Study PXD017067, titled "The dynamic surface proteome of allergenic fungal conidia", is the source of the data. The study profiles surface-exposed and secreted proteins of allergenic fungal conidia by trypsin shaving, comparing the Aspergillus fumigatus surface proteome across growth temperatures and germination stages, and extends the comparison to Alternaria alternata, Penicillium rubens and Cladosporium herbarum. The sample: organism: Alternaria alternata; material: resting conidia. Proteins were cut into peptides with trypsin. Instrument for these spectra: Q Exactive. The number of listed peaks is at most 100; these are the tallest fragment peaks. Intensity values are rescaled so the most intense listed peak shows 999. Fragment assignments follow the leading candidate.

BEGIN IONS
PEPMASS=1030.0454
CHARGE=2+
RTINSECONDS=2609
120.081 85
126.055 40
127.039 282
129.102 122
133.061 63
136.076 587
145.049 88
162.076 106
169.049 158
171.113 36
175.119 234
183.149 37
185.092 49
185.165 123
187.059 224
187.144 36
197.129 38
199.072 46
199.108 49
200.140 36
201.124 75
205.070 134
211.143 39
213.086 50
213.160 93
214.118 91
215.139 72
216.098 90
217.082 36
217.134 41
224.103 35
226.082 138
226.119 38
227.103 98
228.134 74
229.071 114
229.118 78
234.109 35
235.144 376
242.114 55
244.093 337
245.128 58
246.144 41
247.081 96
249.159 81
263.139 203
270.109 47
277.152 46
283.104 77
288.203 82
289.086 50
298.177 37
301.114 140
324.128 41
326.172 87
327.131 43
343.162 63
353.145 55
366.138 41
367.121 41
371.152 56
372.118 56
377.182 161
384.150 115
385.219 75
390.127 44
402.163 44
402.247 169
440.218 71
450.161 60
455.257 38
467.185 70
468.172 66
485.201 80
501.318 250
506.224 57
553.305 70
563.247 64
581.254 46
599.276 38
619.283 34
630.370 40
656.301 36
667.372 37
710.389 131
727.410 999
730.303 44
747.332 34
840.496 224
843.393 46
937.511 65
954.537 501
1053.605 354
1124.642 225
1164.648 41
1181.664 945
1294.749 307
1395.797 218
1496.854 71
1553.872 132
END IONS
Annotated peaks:
136.08	imm(Y)
171.11	int LG
175.12	y1
183.15	int LP-CO
187.14	int TL-CO
197.13	int TL-H2O
199.11	int PE-CO
200.14	int NL-CO
201.12	int EV-CO
211.14	int LP
214.12	int VN
215.14	int TL
216.10	int NE-CO
226.08	int NE-H2O
227.10	int PE
228.13	int NL
229.12	int EV
235.14	a2
244.09	int NE
245.13	b2-H2O
263.14	b2
283.10	int NEG-H2O
288.20	y2
301.11	int NEG
326.17	int PEV
343.16	int VNE
377.18	b3
385.22	y3-NH3
402.16	int NEGT
402.25	y3
440.22	int PEVN
501.32	y4
506.22	b4
563.25	b5
710.39	y6-NH3
727.41	y6
747.33	b7-H2O
840.50	y7
937.51	y8-NH3
954.54	y8
1053.61	y9
1124.64	y10
1164.65	y11-NH3
1181.66	y11
1294.75	y12
1395.80	y13
1496.85	y14
1553.87	y15
Sequence: YVNEGTTLGAVNLPEVNLR, 0.99
Chemical formula: C90H147N25O30
Calculated mass: 2058.0746 Da
Intensity explained: 70%
Cleavages seen: 16 of 18
From protein: 2-oxoglutarate reductase (AA0117_g3989, A0A177DL90)
Location: 384-402